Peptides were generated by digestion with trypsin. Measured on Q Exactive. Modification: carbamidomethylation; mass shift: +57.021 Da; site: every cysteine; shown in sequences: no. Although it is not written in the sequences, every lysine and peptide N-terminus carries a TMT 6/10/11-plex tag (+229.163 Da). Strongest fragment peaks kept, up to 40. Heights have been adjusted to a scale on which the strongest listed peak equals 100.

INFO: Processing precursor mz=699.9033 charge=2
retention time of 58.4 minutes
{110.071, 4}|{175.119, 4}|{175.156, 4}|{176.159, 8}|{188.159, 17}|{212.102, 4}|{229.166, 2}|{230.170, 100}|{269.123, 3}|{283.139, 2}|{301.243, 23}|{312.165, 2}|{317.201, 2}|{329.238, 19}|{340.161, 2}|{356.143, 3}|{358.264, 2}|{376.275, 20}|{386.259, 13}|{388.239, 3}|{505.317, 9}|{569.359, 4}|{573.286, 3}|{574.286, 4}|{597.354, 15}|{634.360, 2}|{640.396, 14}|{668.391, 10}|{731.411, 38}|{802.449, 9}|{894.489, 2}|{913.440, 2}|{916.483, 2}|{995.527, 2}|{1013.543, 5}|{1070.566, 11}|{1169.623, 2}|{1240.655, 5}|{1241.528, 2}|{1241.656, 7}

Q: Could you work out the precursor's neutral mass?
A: Take the m/z, subtract 1.00728, multiply what remains by 2, and you get 1397.792 Da.

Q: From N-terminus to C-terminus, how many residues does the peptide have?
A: Residue count: 9.

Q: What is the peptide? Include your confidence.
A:
1. VGPNAPEEK - 0.99

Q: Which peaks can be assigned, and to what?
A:
- 230.17: intact tag
- 731.41: y4
- 301.24: a1
- 376.28: y1
- 329.24: b1
- 597.35: b4
- 640.40: a5
- 386.26: b2
- 1070.57: y8
- 668.39: b5
- 505.32: y2
- 802.45: y5
- 1013.54: y7
- 569.36: a4
- 212.10: internal PN
- 356.14: internal PEE
- 269.12: internal GPN
- 634.36: y3
- 340.16: internal GPNA
- 894.49: b7
- 283.14: internal PNA
- 916.48: y6
- 358.26: a2
- 995.53: y7-18

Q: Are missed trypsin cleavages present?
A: No site was missed.